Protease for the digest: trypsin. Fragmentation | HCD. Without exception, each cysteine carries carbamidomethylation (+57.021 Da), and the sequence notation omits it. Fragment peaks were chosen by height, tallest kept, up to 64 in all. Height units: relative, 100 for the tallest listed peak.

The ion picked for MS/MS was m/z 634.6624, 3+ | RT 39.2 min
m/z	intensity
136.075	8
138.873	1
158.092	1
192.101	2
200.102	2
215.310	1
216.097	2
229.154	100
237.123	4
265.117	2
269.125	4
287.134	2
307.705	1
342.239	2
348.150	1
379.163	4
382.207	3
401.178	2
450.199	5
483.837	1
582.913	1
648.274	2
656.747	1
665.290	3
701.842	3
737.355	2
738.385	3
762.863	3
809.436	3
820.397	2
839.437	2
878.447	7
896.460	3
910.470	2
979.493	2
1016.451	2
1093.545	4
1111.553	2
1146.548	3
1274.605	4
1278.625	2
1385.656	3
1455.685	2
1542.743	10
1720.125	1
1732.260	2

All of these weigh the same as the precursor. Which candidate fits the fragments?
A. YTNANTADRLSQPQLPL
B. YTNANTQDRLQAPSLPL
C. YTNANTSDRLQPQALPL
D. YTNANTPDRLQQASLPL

Candidate D: YTNANTPDRLQQASLPL. b and y ions matched to peaks: 6 for A, 7 for B, 6 for C and 10 for D.

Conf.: 0.99
Ion assignments: {"imm. Y": 136.075, "internal QA": 200.102, "internal TN": 216.097, "y2": 229.154, "a2": 237.123, "b2": 265.117, "internal TNA-H2O": 269.125, "internal TNA": 287.134, "y3": 342.239, "b3": 379.163, "internal TNAN": 401.178, "b4": 450.199, "b6-NH3": 648.274, "b6": 665.290, "b12++": 701.842, "b13++": 737.355, "internal PDRLQQ": 738.385, "b9-NH3": 1016.451, "b10": 1146.548, "b11": 1274.605, "b12-NH3": 1385.656, "b13-H2O": 1455.685, "b14-H2O": 1542.743}